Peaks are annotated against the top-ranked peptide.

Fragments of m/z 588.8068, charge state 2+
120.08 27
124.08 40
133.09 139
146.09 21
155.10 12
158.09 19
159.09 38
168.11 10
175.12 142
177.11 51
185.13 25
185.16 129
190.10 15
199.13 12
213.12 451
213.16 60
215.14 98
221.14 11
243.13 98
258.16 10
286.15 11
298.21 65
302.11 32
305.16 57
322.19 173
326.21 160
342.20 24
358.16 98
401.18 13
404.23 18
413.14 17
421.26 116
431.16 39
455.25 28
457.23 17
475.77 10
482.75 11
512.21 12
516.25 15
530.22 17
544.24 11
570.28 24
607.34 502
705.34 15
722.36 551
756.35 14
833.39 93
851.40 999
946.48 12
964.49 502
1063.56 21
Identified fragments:
- y1, 175.12
- y2, 322.19
- y3, 421.26
- y4, 607.34
- y5, 722.36
- y6, 851.40
- y7, 964.49
- y7++, 482.75
- y8, 1063.56
- b2, 213.12
- b3, 326.21
- b4, 455.25
- b5, 570.28
- b6, 756.35
- y1-NH3, 158.09
- y2-NH3, 305.16
- y3-NH3, 404.23
- y5-NH3, 705.34
- y6-H2O, 833.39
- y7-H2O, 946.48
- a2, 185.13
- a3, 298.21
- int. IE-CO, 215.14
- int. IE, 243.13
- int. WV-CO, 258.16
- int. WV, 286.15
- int. DW, 302.11
- int. VIE, 342.20
- int. IED, 358.16
- int. DWV, 401.18
- int. EDW-H2O, 413.14
- int. EDW, 431.16
- int. VIED, 457.23
- int. EDWV, 530.22
- int. IEDW, 544.24
- immonium F, 120.08
- immonium W, 159.09
Putative peptide: (+42.01)-AVIEDWVFR (0.99)
Modified residues: acetylation on the N-terminus
Molecular formula: C56H81N13O15
Calculated mass: 1175.5975 Da
Mass error: +1.3 ppm
Share of listed intensity explained: 89%
Bond coverage: 8 of 8
Protein match: MTOR-associated protein MEAK7 (MEAK7, Q6P9B6)
Stretches of unproven order: none

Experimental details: organism=Homo sapiens. Cleavage enzyme: trypsin. MS2 fragmentation method: HCD.